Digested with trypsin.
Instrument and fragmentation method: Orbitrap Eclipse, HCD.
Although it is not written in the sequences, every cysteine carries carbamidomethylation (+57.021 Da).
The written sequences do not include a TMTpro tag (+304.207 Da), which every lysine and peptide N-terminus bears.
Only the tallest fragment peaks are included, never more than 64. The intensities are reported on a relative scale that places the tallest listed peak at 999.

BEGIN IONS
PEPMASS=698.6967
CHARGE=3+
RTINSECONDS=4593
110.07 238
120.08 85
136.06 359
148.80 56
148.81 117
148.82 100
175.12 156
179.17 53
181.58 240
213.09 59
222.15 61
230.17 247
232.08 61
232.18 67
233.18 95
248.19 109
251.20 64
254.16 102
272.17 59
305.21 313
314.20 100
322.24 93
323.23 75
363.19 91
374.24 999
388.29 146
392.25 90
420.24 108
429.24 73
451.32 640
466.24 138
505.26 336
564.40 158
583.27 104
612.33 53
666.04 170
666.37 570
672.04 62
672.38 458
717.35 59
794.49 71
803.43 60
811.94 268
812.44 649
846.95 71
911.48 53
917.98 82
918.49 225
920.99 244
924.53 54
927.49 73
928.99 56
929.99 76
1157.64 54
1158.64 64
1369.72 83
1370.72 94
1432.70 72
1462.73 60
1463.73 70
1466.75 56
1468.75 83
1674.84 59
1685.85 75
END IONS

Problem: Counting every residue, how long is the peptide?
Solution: Residues: 12.

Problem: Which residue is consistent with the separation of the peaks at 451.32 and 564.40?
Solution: The two peaks differ by 113.08; this matches leucine or isoleucine (L/I), residue mass 113.08.

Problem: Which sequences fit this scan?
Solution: S[Phospho]PRPDSFETEIK - firm, 99%

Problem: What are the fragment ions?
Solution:
ion	m/z
y1	451.32
y2	564.40
y4	794.49
y7	1157.64
y9	1369.72
y11^2+	811.94
b3^2+	363.19
y11-17^2+	803.43
b3-98^2+	314.20
b5-98^2+	420.24
b10-98	1432.70
prec-98^3+	666.04
imm. F	120.08
whole tag	305.21
y7 isotope	1158.64
y9 isotope	1370.72